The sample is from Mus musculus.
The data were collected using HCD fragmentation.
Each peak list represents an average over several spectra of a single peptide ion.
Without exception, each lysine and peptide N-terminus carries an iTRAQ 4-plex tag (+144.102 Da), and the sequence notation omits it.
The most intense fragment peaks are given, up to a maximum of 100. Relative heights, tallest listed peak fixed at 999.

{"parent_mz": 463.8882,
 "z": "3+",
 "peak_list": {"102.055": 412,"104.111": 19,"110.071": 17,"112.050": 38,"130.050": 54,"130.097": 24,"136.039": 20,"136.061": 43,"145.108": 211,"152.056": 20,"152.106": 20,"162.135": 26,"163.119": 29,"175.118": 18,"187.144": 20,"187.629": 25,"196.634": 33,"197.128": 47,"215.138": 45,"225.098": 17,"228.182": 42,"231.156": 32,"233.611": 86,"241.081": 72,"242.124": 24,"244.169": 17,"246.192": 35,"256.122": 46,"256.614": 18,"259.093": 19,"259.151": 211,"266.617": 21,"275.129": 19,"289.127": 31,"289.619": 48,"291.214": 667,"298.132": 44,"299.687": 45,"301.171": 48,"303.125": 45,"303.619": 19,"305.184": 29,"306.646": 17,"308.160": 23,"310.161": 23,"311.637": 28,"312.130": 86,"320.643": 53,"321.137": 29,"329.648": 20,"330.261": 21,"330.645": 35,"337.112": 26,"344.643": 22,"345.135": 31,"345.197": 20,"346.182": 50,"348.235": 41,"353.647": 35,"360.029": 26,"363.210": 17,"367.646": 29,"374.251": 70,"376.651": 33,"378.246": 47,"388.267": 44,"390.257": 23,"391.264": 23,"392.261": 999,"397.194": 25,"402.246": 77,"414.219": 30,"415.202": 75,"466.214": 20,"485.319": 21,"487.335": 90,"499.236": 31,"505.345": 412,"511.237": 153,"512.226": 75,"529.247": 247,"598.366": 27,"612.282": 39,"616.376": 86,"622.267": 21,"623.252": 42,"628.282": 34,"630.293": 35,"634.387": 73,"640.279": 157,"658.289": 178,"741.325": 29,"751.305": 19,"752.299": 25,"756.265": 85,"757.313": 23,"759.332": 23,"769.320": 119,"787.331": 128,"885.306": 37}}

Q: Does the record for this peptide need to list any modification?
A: Yes. On the peptide: phosphorylation on S3.

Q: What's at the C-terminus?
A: The residue is lysine (K).

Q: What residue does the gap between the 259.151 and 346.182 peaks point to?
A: Observed 87.031, residue mass 87.032, matched to serine (S).

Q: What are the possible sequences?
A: {"NSS(ph)NEELTK": "probable", "NS(ph)SNEELTK": "outside chance"}
Localization is not certain.

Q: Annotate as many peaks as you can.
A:
| m/z | ion |
|---|---|
| 102.055 | imm(E) |
| 145.108 | cleaved tag |
| 187.144 | internal LT-CO |
| 187.629 | y2-H2O++ |
| 196.634 | y2++ |
| 197.128 | internal LT-H2O |
| 215.138 | internal LT |
| 231.156 | a1+ |
| 241.081 | internal EE-H2O |
| 244.169 | y3-H2O++ |
| 259.093 | internal EE |
| 259.151 | b1+ |
| 291.214 | y1+ |
| 346.182 | b2+ |
| 374.251 | y2-H2O+ |
| 392.261 | y2+ |
| 415.202 | b3-H3PO4+ |
| 487.335 | y3-H2O+ |
| 505.345 | y3+ |
| 529.247 | b4-H3PO4+ |
| 616.376 | y4-H2O+ |
| 634.387 | y4+ |
| 658.289 | b5-H3PO4+ |
| 756.265 | b5+ |
| 787.331 | b6-H3PO4+ |
| 885.306 | b6+ |

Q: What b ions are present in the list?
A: b1, b2, b5 and b6.

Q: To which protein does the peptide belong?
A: F-BAR domain only protein 2 (Fcho2, Q3UQN2), residues 401 to 409.